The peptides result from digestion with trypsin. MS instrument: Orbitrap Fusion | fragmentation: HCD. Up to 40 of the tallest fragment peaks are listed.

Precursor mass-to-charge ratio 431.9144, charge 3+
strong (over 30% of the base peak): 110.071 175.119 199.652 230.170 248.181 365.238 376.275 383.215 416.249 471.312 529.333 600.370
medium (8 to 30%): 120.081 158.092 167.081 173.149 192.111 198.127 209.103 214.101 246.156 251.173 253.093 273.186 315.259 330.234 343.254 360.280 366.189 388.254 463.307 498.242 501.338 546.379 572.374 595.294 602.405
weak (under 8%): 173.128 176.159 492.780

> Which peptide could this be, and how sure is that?
(tmt)-WLAVPDHAR (high)

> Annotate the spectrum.
175.119 y1 +R; 246.156 y2 +A; 383.215 y3 +H; 192.111 y3^2; 498.242 y4 +D; 595.294 y5 +P; 416.249 b1 +(tmt)-W; 529.333 b2 +L; 600.370 b3 +A; 158.092 y1-NH3; 366.189 y3-NH3; 388.254 a1; 501.338 a2; 572.374 a3; 209.103 internal HA; 253.093 internal DH; 110.071 imm H; 230.170 cleaved tag

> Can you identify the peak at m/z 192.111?
Ion y3^2 is the peak at m/z 192.111: the last 3 residues (HAR), charge 2+.